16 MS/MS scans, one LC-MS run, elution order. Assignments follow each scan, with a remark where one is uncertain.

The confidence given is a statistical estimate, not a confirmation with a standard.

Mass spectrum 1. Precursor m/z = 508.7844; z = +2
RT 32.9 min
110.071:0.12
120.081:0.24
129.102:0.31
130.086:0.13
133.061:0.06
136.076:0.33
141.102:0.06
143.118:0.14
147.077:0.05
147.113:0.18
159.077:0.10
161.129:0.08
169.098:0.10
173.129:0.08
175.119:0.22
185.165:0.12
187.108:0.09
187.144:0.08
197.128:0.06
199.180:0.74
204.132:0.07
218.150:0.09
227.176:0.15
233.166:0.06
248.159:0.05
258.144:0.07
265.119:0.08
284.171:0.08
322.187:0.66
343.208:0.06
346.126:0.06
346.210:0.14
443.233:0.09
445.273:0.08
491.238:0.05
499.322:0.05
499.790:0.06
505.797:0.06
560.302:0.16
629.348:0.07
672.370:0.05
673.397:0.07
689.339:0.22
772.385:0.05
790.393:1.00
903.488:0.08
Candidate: none found

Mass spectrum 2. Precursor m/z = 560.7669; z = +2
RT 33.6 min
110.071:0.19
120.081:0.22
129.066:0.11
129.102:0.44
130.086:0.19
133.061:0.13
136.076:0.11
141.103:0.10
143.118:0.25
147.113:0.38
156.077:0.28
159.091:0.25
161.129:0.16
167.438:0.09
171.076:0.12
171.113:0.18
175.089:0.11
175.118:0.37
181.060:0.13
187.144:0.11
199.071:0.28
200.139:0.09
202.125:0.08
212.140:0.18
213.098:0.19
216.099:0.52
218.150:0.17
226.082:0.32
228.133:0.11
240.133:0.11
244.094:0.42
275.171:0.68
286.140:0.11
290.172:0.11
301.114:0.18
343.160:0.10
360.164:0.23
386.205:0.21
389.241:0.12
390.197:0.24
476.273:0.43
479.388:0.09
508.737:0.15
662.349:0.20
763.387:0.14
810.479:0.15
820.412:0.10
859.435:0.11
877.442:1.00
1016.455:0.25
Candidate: NEGGTWSVE(+14.02)K
Estimated confidence: 90%
Could also be: none found
Annotated peaks:
ion	m/z
y1-H2O	129.102
y1-NH3	130.086
y1	147.113
W immonium	159.091
a2	216.099
b2-H2O	226.082
b2	244.094
y2	290.172
b3	301.114
y3	389.241
y4	476.273
y5	662.349
y6	763.387
y7	820.412
y8-H2O	859.435
y8	877.442

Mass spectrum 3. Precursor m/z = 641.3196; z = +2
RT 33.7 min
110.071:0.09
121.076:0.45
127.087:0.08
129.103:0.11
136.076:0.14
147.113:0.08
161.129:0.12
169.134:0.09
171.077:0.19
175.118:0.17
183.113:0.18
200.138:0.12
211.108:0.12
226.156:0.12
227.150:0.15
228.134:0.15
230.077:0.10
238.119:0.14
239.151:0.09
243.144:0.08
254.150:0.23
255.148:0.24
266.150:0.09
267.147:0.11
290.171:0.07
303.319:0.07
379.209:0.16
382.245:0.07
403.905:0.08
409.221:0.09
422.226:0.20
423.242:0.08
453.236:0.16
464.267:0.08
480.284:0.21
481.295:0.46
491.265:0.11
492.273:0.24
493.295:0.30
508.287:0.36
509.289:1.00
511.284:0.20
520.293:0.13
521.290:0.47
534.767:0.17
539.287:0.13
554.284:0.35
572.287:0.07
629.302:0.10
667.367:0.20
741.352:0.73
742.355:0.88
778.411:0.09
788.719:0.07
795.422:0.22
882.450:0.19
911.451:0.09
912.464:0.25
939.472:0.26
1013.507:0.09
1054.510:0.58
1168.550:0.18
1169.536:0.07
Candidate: LNDGSQITYE(+14.02)K
Estimated confidence: 90%
Could also be: none found
Annotated peaks:
ion	m/z
y1-H2O	129.103
Y immonium	136.076
y1	147.113
a2	200.138
b2-NH3	211.108
b2	228.134
y2	290.171
y3	453.236
y4	554.284
y5	667.367
y6-NH3	778.411
y6	795.422
y7	882.450
y8	939.472
y9	1054.510
y10	1168.550

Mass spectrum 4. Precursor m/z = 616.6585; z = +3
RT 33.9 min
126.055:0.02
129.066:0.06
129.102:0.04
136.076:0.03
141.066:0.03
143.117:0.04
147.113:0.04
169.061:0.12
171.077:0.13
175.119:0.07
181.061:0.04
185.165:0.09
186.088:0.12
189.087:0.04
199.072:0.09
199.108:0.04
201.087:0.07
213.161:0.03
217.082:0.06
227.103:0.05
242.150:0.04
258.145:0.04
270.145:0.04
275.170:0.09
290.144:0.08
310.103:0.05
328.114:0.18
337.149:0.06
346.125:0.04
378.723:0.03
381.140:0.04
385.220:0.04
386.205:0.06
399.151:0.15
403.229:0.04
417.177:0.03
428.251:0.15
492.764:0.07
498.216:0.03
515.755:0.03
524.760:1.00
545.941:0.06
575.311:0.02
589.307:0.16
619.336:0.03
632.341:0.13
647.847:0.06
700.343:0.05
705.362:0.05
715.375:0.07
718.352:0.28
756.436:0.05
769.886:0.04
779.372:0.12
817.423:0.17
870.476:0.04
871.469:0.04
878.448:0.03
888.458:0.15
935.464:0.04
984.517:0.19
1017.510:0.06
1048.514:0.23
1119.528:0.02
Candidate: VIPEDGPAAQNPENVK(+14.02)R
Estimated confidence: 20%
Could also be: VIPEDGPAAQNPE(+14.02)NVKR (20%)
Too few site-determining ions to place the modification firmly.
Annotated peaks, assuming the first:
ion	m/z
y1	175.119
a2	185.165
b2	213.161
y6²⁺	378.723
y15³⁺	545.941
y11²⁺	619.336
y12²⁺	647.847
y13²⁺	705.362
y6	756.436
y14²⁺	769.886
y7	870.476

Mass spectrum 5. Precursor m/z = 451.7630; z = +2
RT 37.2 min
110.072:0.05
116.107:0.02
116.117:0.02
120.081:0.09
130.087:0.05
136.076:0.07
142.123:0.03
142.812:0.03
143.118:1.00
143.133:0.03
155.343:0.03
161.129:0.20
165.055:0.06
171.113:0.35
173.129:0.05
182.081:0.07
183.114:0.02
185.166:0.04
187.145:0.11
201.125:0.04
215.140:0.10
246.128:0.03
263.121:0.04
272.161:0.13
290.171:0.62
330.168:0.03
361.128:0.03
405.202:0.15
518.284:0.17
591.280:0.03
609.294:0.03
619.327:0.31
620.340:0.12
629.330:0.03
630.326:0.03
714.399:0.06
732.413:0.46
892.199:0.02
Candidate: AVLTIDEK(+14.02)
Estimated confidence: 85%
Could also be: AVLTIDE(+14.02)K (5%)
Too few site-determining ions to place the modification firmly.
Annotated peaks, assuming the first:
ion	m/z
a2	143.118
y1	161.129
b2	171.113
internal-LT-CO	187.145
internal-LT	215.140
y2-H2O	272.161
y2	290.171
internal-TID	330.168
y3	405.202
y4	518.284
y5	619.327
y6-H2O	714.399
y6	732.413

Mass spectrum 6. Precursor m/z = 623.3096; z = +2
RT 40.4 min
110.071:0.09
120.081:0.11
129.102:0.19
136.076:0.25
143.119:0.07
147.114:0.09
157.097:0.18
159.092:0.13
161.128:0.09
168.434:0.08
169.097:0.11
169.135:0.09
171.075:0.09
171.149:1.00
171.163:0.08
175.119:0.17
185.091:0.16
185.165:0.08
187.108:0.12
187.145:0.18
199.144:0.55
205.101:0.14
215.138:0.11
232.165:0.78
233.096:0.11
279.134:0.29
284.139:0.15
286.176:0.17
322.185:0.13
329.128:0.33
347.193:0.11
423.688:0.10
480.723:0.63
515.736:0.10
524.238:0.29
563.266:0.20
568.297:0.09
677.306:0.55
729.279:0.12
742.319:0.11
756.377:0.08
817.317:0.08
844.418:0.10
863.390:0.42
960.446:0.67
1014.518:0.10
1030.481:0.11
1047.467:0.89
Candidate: no confident match

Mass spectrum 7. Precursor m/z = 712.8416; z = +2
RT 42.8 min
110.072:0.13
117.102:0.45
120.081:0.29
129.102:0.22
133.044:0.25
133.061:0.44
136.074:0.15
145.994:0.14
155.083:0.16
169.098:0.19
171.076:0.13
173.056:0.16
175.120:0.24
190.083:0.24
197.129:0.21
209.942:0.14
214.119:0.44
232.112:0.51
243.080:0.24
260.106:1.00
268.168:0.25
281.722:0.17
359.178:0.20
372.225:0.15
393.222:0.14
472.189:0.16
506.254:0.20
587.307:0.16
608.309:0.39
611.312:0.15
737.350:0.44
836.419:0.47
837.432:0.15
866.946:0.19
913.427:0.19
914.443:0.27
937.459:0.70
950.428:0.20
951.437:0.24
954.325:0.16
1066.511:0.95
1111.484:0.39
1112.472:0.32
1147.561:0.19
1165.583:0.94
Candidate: no reliable match

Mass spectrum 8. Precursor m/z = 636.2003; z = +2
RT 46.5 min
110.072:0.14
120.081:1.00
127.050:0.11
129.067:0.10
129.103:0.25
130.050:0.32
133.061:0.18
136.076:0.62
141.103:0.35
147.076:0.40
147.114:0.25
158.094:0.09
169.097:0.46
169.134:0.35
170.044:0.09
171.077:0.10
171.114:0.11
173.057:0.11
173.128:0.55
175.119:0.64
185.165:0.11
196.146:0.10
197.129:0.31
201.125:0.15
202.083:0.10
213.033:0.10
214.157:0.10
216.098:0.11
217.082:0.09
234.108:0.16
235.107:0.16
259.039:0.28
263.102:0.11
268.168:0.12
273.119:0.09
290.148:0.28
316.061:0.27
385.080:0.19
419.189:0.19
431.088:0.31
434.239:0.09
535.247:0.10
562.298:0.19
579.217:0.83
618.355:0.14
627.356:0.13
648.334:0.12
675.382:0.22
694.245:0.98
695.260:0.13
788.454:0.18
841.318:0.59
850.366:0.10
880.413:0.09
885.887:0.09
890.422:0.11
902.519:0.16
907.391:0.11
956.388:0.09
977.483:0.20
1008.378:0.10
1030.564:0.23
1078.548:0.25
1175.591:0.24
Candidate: C(+39.99)DGDFDC(+57.02)EDR
Estimated confidence: 75%
Could also be: none found
Annotated peaks:
ion	m/z
F immonium	120.081
y1-NH3	158.094
y1	175.119
b2	259.039
y2-NH3	273.119
y2	290.148
b3	316.061
y3	419.189
b4	431.088
y4	579.217
y5	694.245
y6	841.318

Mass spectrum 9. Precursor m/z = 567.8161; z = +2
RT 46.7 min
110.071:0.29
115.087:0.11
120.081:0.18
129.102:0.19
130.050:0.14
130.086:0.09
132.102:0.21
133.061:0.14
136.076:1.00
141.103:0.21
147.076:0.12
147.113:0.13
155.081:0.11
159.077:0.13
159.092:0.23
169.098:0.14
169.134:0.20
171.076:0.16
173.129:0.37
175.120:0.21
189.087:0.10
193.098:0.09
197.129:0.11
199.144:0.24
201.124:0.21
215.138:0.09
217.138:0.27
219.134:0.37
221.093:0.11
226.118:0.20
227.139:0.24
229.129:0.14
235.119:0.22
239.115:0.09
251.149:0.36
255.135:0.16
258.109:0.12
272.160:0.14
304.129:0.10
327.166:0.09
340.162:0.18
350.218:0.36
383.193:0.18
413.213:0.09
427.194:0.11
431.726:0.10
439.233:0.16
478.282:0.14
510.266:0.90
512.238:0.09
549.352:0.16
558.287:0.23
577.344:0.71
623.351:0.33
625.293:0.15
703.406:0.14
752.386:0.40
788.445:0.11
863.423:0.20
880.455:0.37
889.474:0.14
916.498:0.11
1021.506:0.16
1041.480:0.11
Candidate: LHVVGAPGGQSL
Estimated confidence: 99%
Could also be: none found
Annotated peaks:
ion	m/z
H immonium	110.071
y1	132.102
y2-H2O	201.124
y2	219.134
internal-GAP	226.118
b2	251.149
internal-PGGQ	340.162
b3	350.218
internal-PGGQS	427.194
a6	549.352
y6	558.287
b6	577.344
b9	788.445
b10	916.498

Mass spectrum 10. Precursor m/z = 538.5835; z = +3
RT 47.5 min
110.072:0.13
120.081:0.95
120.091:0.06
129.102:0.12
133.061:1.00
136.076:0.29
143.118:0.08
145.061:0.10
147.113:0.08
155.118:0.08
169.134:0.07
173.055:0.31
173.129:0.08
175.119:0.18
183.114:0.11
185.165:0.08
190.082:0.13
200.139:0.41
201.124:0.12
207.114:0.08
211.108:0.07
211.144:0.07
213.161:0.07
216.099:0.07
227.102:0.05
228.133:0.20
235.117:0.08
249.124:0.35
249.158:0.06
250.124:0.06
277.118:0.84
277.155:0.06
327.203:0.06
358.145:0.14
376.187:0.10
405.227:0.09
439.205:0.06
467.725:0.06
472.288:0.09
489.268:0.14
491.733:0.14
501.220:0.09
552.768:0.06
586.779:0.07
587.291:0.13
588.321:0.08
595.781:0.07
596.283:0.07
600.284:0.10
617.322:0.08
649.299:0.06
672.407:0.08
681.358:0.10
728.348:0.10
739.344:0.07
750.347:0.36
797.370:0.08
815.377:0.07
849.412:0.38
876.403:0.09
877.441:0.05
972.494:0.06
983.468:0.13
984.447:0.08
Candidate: FEVPHEHVQSFSGN
Estimated confidence: 95%
Could also be: none found
Annotated peaks:
ion	m/z
H immonium	110.072
F immonium	120.081
y1	133.061
internal-SG	145.061
y2-NH3	173.055
y2	190.082
internal-VQ-CO	200.139
internal-QS	216.099
internal-VQ	228.133
internal-PH	235.117
a2	249.124
b2	277.118
b3	376.187
internal-PHEH	501.220
b10-H2O²⁺	586.779
b10²⁺	595.781
b10²⁺ 13C	596.283
internal-PHEHVQ	728.348
b6	739.344
b7	876.403

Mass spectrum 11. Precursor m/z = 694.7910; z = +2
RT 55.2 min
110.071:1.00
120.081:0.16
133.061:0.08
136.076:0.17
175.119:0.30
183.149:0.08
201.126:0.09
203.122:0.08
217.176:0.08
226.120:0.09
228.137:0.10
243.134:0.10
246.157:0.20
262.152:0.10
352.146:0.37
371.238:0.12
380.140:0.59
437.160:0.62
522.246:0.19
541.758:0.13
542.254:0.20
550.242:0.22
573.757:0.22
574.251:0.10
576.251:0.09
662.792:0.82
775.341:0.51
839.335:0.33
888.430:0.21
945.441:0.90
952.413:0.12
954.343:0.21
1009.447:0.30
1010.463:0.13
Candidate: C(+39.99)VHGIC(+57.02)EDLM(+15.99)R
Estimated confidence: 75%
Could also be: none found
Annotated peaks:
ion	m/z
H immonium	110.071
y1	175.119
a3	352.146
y3-CH4SO	371.238
b3	380.140
b4	437.160
a5	522.246
y9-CH4SO²⁺	541.758
b5	550.242
y9²⁺	573.757
precursor-CH4SO²⁺	662.792
y6-CH4SO	775.341
y6	839.335
y8-CH4SO	945.441
y7	952.413
b8	954.343
y8	1009.447

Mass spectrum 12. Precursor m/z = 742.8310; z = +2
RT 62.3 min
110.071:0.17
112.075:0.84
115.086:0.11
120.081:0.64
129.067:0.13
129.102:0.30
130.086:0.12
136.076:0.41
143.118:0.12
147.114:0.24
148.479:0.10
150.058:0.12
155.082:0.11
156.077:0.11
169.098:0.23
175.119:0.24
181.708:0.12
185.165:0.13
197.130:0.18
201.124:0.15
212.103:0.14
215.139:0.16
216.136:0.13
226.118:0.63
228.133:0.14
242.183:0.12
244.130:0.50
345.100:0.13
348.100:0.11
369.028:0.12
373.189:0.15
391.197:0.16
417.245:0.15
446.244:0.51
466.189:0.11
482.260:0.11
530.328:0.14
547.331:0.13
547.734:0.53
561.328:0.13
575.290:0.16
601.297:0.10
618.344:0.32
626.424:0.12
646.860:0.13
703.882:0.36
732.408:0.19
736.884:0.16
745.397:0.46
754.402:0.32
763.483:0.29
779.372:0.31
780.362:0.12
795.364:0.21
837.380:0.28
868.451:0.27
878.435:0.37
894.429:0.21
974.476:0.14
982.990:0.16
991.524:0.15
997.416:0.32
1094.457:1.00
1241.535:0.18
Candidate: K(+27.99)SFPC(+57.02)FDEPAMK
Estimated confidence: 90%
Could also be: none found
Annotated peaks:
ion	m/z
F immonium	120.081
a1	129.102
y1-NH3	130.086
y1	147.114
a2	216.136
b2-H2O	226.118
b2	244.130
b3-H2O	373.189
b3	391.197
y4	446.244
y9²⁺	547.734
y5	575.290
b6	795.364
y7	837.380
y8	997.416
y9	1094.457
y10	1241.535

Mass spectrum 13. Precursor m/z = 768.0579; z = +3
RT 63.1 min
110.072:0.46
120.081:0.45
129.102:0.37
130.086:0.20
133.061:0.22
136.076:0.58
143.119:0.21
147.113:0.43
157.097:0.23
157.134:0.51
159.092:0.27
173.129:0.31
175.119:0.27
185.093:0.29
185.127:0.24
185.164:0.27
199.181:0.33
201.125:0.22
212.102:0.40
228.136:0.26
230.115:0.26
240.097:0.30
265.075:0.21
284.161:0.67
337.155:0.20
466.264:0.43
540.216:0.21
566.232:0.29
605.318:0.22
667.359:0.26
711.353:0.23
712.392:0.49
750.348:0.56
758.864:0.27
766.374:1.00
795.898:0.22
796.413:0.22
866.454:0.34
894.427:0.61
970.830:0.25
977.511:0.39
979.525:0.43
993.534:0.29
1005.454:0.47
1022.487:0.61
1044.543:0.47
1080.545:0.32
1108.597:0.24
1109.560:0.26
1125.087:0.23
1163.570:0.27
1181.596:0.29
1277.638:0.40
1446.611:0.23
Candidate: unknown

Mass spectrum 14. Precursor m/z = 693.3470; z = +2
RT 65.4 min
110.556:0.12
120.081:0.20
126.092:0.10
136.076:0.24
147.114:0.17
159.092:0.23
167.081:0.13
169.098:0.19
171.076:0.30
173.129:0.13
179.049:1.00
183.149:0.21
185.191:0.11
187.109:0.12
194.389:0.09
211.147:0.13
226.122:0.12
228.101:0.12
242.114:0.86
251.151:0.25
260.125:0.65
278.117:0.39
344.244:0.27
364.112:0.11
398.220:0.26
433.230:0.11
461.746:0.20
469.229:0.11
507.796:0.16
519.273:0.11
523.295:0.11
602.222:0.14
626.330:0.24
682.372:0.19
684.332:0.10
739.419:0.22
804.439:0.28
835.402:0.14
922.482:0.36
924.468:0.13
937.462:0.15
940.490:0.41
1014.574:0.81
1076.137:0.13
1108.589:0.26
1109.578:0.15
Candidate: LHFVELGSGPAVC(+57.02)
Estimated confidence: 99%
Could also be: none found
Annotated peaks:
ion	m/z
F immonium	120.081
y1	179.049
internal-SGP	242.114
b2	251.151
y2	278.117
b3	398.220
b8-H2O²⁺	433.230
b9-H2O²⁺	461.746
b10²⁺	519.273
b5	626.330
b6	739.419
b9-H2O	922.482
b9	940.490
b11	1108.589

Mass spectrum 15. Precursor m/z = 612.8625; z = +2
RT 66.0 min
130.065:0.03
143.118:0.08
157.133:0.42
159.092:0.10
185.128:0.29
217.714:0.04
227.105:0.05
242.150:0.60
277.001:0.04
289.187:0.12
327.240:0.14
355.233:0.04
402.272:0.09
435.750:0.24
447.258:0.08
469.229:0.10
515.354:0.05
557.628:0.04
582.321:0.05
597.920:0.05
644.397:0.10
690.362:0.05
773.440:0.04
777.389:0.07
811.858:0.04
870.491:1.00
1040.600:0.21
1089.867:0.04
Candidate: unknown

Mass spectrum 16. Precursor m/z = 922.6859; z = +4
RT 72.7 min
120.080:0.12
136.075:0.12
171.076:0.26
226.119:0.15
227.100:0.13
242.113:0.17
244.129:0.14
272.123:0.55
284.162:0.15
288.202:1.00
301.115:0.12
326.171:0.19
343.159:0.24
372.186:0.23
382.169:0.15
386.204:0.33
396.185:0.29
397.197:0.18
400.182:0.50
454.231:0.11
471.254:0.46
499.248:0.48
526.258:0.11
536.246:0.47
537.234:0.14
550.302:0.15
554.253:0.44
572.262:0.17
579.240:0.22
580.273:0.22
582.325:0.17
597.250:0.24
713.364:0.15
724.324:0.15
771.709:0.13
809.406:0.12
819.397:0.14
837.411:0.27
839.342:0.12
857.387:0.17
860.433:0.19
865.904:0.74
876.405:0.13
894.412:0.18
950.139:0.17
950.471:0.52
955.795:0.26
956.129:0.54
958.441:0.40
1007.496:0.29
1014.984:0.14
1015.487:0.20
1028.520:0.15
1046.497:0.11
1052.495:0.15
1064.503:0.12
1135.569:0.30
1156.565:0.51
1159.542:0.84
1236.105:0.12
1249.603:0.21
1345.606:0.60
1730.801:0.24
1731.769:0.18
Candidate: unidentified

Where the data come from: Sample species: Homo sapiens. Kidney biopsies from children and adults with idiopathic nephrotic syndrome, classified as minimal change disease or focal segmental glomerulosclerosis across three age groups, were laser-microdissected into glomeruli and tubulointerstitium and analysed by label-free proteomics. The aim was to find proteomic patterns related to histological pattern and age. Proteolytic enzyme: trypsin. Acquisition details: instrument Orbitrap Exploris 480, fragmentation HCD.